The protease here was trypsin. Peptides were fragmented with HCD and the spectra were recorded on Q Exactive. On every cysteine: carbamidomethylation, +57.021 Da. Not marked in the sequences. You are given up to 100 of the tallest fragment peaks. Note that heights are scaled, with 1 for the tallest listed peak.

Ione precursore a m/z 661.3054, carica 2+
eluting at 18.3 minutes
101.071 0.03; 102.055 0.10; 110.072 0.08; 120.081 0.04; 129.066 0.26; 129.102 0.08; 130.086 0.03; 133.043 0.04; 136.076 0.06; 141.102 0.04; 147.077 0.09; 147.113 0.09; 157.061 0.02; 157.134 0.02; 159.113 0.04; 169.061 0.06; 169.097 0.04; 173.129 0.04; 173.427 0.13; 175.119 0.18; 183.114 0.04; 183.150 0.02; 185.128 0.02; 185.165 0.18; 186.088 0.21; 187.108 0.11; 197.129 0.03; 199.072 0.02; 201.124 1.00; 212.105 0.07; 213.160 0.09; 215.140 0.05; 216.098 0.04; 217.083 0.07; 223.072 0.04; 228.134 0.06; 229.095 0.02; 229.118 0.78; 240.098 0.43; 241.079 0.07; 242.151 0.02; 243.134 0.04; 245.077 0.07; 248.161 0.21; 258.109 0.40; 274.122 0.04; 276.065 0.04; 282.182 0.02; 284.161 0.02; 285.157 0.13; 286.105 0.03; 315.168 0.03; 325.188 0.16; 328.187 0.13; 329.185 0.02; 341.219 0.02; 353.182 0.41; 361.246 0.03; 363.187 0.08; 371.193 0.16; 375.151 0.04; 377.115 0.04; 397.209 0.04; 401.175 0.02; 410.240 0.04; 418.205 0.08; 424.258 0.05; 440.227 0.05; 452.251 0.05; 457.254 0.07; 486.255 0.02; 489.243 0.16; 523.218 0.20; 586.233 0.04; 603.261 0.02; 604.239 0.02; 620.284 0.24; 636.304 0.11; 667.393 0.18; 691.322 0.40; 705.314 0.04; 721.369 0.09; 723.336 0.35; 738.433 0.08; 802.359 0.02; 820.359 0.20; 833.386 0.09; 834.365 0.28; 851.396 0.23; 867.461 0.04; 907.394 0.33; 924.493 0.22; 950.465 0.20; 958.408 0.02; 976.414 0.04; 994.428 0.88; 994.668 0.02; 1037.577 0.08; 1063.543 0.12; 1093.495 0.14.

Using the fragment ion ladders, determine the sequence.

Neutral mass 1320.596 Da (precursor m/z 661.3054, 2+).

Start at 19.018 (water plus a proton) and follow the y series from the C-terminus:
y1 175.119: +156.101 = R
y3 418.205: +243.086 = a gap that could be D + Q, or E + N, or G + W
y4 489.243: +71.038 = A
y5 620.284: +131.041 = M
y6 691.322: +71.038 = A
y7 820.359: +129.037 = E
y8 907.394: +87.035 = S
y9 994.428: +87.034 = S
y10 1093.495: +99.067 = V
Last y ion to MH+: 228.11 = a gap that could be D + L/I, or E + V, or M + P

b series read N-terminus first; origin at a proton (1.007):
b2 229.118: +228.111 = a gap that could be D + L/I, or E + V, or M + P
b3 328.187: +99.069 = V

The steps fix {228.111}VSSEAMA{243.086}R, where a mass stands for residues that they leave open.

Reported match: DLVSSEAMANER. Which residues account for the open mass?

228.111 = DL (calculated 228.111)
243.086 = NE (calculated 243.086)
Calculated mass 1320.598 Da; observed 1320.596 Da.

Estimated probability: 99%
Explained peaks: 102.055 [E immonium]; 175.119 [y1]; 201.124 [a2]; 229.118 [b2]; 274.122 [internal AMA]; 328.187 [b3]; 375.151 [internal SSEA]; 397.209 [b4-H2O]; 401.175 [y3-NH3]; 418.205 [y3]; 489.243 [y4]; 603.261 [y5-NH3]; 620.284 [y5]; 691.322 [y6]; 802.359 [y7-H2O]; 820.359 [y7]; 907.394 [y8]; 976.414 [y9-H2O]; 994.428 [y9]; 1093.495 [y10]